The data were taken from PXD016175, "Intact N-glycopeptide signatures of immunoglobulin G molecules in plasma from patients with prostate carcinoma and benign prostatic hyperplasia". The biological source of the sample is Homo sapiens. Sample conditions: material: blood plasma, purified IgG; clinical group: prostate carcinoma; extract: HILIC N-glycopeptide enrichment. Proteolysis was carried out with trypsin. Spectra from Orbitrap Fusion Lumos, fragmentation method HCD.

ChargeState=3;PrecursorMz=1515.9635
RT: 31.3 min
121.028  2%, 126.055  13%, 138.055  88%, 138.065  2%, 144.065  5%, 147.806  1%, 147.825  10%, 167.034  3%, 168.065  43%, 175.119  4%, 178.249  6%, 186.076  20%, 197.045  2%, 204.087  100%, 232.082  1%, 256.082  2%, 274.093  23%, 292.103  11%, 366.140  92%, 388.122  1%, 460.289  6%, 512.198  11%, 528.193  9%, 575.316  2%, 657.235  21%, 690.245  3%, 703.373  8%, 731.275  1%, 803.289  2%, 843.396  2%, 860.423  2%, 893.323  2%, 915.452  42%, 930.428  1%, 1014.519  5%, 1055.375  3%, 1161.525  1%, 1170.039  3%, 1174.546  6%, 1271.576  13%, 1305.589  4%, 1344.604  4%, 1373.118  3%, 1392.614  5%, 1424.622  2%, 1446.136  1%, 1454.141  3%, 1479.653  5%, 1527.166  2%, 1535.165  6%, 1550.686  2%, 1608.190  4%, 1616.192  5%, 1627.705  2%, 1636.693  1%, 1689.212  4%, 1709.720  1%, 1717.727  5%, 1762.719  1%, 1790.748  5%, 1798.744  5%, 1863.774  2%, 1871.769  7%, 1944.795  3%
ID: GLTFQQNASSMC(cam)VPDQDTAIR plus an N-glycan near 2206 Da; its composition is open, taking the precursor as the M+1 isotope peak (90%)
Observed mass: 4544.869 Da
Marked peaks:
175.119 y1
460.289 y4
575.316 y5
703.373 y6
915.452 y8
1014.519 y9
1174.546 y10
1305.589 y11
1392.614 y12
1479.653 y13
1550.686 y14
860.423 b8
1424.622 b13
1636.693 b15
843.396 b8-NH3
930.428 b9-NH3
138.055 HexNAc fragment
144.065 HexNAc fragment
168.065 HexNAc-2H2O
186.076 HexNAc-H2O
204.087 HexNAc
274.093 NeuAc-H2O
292.103 NeuAc
366.140 HexHexNAc
512.198 HexHexNAcFuc
528.193 Hex2HexNAc
657.235 HexHexNAcNeuAc
1170.039 Y0 2+
1271.576 Y1 2+
1344.604 Y1+Fuc 2+
1373.118 Y2 2+
1446.136 Y2+Fuc 2+
1454.141 Y3 2+
1535.165 Y4 2+
1616.192 Y5 2+